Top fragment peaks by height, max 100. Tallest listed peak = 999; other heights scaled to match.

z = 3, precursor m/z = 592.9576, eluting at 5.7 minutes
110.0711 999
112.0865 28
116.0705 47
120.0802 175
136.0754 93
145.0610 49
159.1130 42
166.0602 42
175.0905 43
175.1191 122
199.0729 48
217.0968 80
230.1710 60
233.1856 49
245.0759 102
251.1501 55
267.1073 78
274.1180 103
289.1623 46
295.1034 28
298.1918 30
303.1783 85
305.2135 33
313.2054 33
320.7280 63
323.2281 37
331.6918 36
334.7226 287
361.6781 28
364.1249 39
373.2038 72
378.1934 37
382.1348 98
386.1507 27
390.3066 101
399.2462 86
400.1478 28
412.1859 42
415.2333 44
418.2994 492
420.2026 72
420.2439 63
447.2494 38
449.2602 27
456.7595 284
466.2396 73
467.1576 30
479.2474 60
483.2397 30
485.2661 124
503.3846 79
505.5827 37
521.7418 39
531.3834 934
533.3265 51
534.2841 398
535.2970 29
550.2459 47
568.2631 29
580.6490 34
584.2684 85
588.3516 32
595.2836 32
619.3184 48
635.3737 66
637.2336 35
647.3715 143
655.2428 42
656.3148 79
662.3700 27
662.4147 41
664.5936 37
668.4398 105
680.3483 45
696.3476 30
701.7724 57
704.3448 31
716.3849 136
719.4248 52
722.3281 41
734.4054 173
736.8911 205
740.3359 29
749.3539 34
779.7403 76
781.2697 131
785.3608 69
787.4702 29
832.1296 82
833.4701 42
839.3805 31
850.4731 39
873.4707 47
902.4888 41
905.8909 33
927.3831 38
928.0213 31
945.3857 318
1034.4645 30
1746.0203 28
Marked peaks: 175.12 (y1); 289.16 (y2); 420.20 (y3); 696.35 (y5); 420.24 (b1); 533.33 (b2); 662.37 (b3); 112.09 (immonium R-NH3); 136.08 (immonium Y); 305.21 (intact tag)
Shortlist:
  [TMTpro]-DLETGTC[Carbamidomethyl]IYMNR, probability 65%
Observed mass: 1775.851 Da

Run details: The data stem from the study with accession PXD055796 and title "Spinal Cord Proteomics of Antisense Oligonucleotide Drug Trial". Source species: Homo sapiens. Recorded for this sample: run type: fraction series; material: spinal cord tissue; extract: high-pH reversed-phase peptide fraction; fraction: 62. The proteins were cleaved with trypsin. The spectra come from Orbitrap Astral, and fragmentation was by HCD.